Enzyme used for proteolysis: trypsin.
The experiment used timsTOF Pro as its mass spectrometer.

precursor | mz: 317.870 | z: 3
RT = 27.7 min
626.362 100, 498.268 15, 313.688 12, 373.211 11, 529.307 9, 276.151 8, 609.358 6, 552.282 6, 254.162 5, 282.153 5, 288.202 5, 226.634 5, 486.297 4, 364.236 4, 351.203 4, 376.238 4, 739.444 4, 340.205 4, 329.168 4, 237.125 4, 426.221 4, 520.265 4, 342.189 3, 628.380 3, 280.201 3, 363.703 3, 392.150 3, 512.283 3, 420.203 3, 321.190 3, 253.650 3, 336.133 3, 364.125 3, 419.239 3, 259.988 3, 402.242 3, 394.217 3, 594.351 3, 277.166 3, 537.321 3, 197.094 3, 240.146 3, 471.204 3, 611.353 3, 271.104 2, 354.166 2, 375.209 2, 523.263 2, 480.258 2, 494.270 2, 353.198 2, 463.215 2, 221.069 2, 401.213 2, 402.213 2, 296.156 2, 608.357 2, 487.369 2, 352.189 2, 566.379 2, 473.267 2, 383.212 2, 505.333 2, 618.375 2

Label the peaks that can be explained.
y2	276.151
y3	373.211
y4	529.307
y5	626.362
y5^2	313.688
y6	739.444
y4-NH3	512.283
y5-H2O	608.357
internal-PR	254.162
internal-PRPE	480.258

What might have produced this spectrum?
VLLPRPEK 0.98